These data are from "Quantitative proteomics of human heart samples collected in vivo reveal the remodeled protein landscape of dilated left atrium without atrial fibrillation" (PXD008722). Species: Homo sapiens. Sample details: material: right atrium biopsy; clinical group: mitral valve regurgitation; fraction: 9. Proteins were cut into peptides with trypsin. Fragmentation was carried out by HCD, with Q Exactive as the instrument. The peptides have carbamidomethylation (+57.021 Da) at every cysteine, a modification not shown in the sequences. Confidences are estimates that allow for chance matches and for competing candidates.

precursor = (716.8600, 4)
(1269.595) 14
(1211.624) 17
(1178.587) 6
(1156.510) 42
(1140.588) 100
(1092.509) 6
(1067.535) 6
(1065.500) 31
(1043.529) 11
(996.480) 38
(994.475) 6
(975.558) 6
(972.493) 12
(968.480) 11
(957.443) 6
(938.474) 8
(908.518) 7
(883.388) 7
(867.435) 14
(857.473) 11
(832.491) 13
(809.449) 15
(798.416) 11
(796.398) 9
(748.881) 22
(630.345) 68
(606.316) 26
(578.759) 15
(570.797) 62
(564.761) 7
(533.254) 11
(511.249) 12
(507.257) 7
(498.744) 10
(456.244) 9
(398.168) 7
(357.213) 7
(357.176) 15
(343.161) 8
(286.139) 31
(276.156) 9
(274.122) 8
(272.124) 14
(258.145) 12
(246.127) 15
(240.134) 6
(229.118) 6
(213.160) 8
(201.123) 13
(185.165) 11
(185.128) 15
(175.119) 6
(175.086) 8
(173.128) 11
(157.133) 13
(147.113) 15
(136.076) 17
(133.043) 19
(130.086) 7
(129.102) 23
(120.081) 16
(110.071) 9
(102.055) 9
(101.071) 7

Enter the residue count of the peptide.
Peptide length = 26 residues.

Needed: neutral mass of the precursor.
A neutral mass of 2863.411 Da follows from (m/z − 1.00728) × 4.

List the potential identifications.
- LALVHDM[Oxidation]AECIVGDIAPADNIPKEEK (99%)

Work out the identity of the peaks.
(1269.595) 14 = b11
(1211.624) 17 = y11
(1178.587) 6 = none
(1156.510) 42 = b10
(1140.588) 100 = y10
(1092.509) 6 = b10-CH4SO
(1067.535) 6 = none
(1065.500) 31 = none
(1043.529) 11 = y9
(996.480) 38 = b9
(994.475) 6 = none
(975.558) 6 = none
(972.493) 12 = y8
(968.480) 11 = a9
(957.443) 6 = none
(938.474) 8 = none
(908.518) 7 = none
(883.388) 7 = none
(867.435) 14 = b8
(857.473) 11 = y7
(832.491) 13 = none
(809.449) 15 = none
(798.416) 11 = y15^2
(796.398) 9 = b7
(748.881) 22 = y14^2
(630.345) 68 = y5
(606.316) 26 = y11^2
(578.759) 15 = b10^2
(570.797) 62 = y10^2
(564.761) 7 = none
(533.254) 11 = none
(511.249) 12 = internal PADNI
(507.257) 7 = none
(498.744) 10 = b9^2
(456.244) 9 = none
(398.168) 7 = internal PADN
(357.213) 7 = none
(357.176) 15 = internal GDIA
(343.161) 8 = internal DNI
(286.139) 31 = internal GDI
(276.156) 9 = y2
(274.122) 8 = internal CI
(272.124) 14 = internal VGD
(258.145) 12 = y2-H2O
(246.127) 15 = internal CI-CO
(240.134) 6 = internal APA
(229.118) 6 = internal DI
(213.160) 8 = internal LV
(201.123) 13 = internal DI-CO
(185.165) 11 = internal LV-CO
(185.128) 15 = b2
(175.119) 6 = none
(175.086) 8 = none
(173.128) 11 = none
(157.133) 13 = a2
(147.113) 15 = y1
(136.076) 17 = none
(133.043) 19 = C(cam) immonium
(130.086) 7 = y1-NH3
(129.102) 23 = y1-H2O
(120.081) 16 = none
(110.071) 9 = H immonium
(102.055) 9 = E immonium
(101.071) 7 = none

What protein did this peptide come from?
5'-deoxynucleotidase HDDC2 (HDDC2, Q7Z4H3), residues 73 to 98.

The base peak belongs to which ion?
That's y10 at m/z 1140.588, in other words the last 10 residues (PADNIPKEEK), charge 1+.

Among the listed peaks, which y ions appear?
y1, y2, y5, y7, y8, y9, y10, y11, y14 and y15.

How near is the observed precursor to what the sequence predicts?
Since the calculated m/z is 716.8597, the error works out to +0.5 ppm.